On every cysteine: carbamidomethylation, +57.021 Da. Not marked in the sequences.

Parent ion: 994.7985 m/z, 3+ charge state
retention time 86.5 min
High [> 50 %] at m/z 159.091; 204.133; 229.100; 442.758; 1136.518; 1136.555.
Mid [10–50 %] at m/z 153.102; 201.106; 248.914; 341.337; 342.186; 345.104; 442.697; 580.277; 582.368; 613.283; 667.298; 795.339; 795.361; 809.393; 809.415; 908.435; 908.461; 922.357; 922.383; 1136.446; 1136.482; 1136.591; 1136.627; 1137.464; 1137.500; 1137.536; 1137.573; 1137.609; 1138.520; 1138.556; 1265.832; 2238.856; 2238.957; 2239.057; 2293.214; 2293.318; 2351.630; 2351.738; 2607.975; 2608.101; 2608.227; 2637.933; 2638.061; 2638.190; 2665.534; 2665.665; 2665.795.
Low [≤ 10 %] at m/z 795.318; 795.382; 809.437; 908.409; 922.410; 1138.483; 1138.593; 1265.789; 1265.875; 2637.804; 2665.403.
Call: DGGDWINYPLEGTDLTVPMIQSGFGDGK 90%
PTMs: none
Calculated monoisotopic mass: 2981.3753 Da
Intensity explained: 25%
Cleavages seen: 7 of 27
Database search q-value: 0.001
Order not shown by the fragments: D1-D4, W5-V17, P18-M19, G23-D26, G27-K28
Assigned peaks: 159.091 = W immonium, 204.133 = y(2), 342.186 = int(PMI), 345.104 = b(4), 580.277 = y(6), 613.283 = int(PLEGTD), 667.298 = y(7), 795.361 = y(8), 908.435 = y(9), 1136.555 = y(11)

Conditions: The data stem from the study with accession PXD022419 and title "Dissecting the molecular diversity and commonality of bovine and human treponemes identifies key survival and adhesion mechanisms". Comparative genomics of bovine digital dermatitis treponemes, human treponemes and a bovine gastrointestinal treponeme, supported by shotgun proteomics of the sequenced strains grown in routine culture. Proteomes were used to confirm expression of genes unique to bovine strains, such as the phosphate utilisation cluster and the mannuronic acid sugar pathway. Conditions of this sample: material: cell pellet. Digestion enzyme: trypsin. Instrument used: Q Exactive.